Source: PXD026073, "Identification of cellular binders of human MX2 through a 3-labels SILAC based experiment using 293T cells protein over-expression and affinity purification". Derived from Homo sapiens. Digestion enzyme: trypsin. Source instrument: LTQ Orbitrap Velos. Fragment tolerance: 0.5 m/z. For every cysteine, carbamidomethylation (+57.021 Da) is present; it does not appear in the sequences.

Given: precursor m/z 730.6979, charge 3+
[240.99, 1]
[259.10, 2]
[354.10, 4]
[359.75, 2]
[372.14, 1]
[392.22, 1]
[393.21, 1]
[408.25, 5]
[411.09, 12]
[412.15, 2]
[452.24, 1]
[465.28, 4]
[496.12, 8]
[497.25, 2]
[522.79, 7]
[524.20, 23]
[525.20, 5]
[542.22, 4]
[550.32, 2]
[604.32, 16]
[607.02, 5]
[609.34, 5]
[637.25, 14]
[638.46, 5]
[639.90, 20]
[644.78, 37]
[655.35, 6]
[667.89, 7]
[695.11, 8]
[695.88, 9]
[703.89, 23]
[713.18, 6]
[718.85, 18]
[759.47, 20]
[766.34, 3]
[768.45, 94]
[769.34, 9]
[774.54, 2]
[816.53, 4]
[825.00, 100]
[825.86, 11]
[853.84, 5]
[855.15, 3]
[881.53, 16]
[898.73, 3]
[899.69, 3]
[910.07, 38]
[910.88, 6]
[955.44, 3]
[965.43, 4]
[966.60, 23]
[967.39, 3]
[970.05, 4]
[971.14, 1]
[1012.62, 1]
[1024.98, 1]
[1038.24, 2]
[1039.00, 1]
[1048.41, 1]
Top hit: EELGLIEQAYDNPHEALSR[Label:13C(6)] - 99%
PTMs: a heavy SILAC label on R19; Chemical formula: C88[13C]6H146N26O34; Calculated monoisotopic mass: 2189.0696 Da; Error: +1.0 ppm; Intensity explained: 78%; Bonds covered: 12 of 18; Source protein: Pre-mRNA-processing-splicing factor 8 (PRPF8, Q6P2Q9); Measured neutral mass: 2189.072 Da
Ion assignments: 259.10: b2, 354.10: b3-H2O, 359.75: y6++, 408.25: y7++, 411.09: b4-H2O, 412.15: b4-H2O 13C, 465.28: y8++, 522.79: y9++, 524.20: b5-H2O, 525.20: b5-H2O 13C, 542.22: b5, 604.32: y10++, 637.25: b6-H2O, 639.90: y11++, 644.78: y17+++, 655.35: b6, 695.11: y12-H2O++, 703.89: y12++, 759.47: y13-H2O++, 766.34: b7-H2O, 768.45: y13++, 825.00: y14++, 881.53: y15++, 910.07: y16++, 965.43: b9-H2O, 966.60: y17++